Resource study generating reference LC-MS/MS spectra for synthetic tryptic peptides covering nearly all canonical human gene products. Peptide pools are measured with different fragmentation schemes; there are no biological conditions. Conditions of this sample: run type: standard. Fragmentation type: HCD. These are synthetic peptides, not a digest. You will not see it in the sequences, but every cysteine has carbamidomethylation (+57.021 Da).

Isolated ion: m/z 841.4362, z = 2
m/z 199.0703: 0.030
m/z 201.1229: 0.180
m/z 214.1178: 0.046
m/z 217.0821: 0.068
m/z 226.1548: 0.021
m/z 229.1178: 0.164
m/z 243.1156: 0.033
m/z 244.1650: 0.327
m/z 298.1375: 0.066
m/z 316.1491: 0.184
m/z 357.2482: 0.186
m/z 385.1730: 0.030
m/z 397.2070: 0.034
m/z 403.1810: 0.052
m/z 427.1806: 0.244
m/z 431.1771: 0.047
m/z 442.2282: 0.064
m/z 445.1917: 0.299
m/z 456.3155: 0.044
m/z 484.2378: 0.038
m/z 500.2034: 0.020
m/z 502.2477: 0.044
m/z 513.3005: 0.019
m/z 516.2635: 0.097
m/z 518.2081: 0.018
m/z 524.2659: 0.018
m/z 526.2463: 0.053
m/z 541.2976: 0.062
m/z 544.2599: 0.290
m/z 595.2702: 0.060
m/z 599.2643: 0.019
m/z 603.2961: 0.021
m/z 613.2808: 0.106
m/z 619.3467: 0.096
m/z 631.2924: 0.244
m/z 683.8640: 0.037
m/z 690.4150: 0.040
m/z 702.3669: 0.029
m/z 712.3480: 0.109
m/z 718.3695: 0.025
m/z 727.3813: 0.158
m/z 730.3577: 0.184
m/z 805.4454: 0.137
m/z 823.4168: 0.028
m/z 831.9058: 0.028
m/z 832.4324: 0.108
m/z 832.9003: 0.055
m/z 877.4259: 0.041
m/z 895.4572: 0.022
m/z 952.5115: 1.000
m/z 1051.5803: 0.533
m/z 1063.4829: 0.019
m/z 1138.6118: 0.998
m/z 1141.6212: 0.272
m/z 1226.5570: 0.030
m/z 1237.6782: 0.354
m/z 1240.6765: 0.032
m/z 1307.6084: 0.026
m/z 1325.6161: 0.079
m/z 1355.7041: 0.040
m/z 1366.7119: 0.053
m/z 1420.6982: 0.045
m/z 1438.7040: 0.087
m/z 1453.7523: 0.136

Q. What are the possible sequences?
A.
1. DISEVSVFDAYVLPK (near certain)

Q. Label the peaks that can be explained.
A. 244.1650 (y2), 357.2482 (y3), 456.3155 (y4), 690.4150 (y6), 805.4454 (y7), 952.5115 (y8), 1051.5803 (y9), 1138.6118 (y10), 1237.6782 (y11), 619.3467 (y11^2), 1366.7119 (y12), 683.8640 (y12^2), 1453.7523 (y13), 727.3813 (y13^2), 229.1178 (b2), 316.1491 (b3), 445.1917 (b4), 544.2599 (b5), 631.2924 (b6), 730.3577 (b7), 877.4259 (b8), 1063.4829 (b10), 1226.5570 (b11), 1325.6161 (b12), 1438.7040 (b13), 226.1548 (y2-H2O), 718.3695 (y13-H2O^2), 298.1375 (b3-H2O), 427.1806 (b4-H2O), 526.2463 (b5-H2O), 613.2808 (b6-H2O), 712.3480 (b7-H2O), 1307.6084 (b12-H2O), 1420.6982 (b13-H2O), 201.1229 (a2), 516.2635 (a5), 603.2961 (a6), 702.3669 (a7), 832.4324 (precursor-H2O^2), 199.0703 (int SE-H2O), 217.0821 (int SE), 403.1810 (int SEVS)

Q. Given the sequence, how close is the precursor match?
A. Error in ppm: -1.9 (calculated m/z 841.4378).

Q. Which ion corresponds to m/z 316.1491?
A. The signal at m/z 316.1491 corresponds to b3, namely the first 3 residues (DIS), charge 1+.

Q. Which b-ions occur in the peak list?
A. b2, b3, b4, b5, b6, b7, b8, b10, b11, b12 and b13.

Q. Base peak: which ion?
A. The identity of the m/z 952.5115 peak is y8: the last 8 residues (FDAYVLPK), charge 1+.